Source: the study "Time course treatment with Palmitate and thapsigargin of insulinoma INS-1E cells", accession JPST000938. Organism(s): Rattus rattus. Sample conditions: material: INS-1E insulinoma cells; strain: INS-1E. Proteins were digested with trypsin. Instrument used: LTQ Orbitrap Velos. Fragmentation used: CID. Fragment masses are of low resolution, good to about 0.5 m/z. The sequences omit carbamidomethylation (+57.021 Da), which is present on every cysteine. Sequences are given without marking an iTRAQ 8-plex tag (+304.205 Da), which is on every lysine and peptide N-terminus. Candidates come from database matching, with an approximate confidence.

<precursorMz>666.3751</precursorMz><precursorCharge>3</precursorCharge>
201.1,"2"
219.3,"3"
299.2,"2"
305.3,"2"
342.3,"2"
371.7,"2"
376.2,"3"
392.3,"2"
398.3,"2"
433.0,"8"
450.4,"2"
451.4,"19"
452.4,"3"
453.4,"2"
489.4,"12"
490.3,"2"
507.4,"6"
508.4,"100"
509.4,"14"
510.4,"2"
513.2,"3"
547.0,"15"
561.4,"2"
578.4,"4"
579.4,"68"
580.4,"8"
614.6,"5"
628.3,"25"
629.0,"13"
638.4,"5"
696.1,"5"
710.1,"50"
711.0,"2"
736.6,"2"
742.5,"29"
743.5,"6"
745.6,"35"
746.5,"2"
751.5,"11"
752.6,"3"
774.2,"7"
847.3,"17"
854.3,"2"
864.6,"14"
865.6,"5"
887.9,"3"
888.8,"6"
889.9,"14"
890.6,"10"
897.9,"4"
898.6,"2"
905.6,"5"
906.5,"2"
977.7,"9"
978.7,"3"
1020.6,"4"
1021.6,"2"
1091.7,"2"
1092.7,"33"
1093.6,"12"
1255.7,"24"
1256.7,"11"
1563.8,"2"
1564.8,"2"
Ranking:
#1 GFELLLDYYAGK, 99%
PTMs: only the fixed ones | Formula: C81[13C]14H145N19[15N]2O25 | Monoisotopic mass: 1996.1131 Da | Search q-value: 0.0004 | Protein match: A-kinase anchor protein SPHKAP (Sphkap, P0C6C0) | Protein positions: 1124-1135 | Neutral mass: 1996.103 Da
Assignments: b5(2+) (433.0), y1 (451.4), y1 iso1 (452.4), b6(2+) (489.4), y2 (508.4), b7(2+) (547.0), y3-18 (561.4), y3 (579.4), y3 iso1 (580.4), b8(2+) (628.3), b3 (638.4), b9(2+) (710.1), y4 (742.5), y4 iso1 (743.5), b10(2+) (745.6), b4 (751.5), b4 iso1 (752.6), b11(2+) (774.2), b5 (864.6), b5 iso1 (865.6), y5 (905.6), y5 iso1 (906.5), b6 (977.7), b6 iso1 (978.7), y6 (1020.6), y6 iso1 (1021.6), b7 (1092.7), b7 iso1 (1093.6), b8 (1255.7), b8 iso1 (1256.7)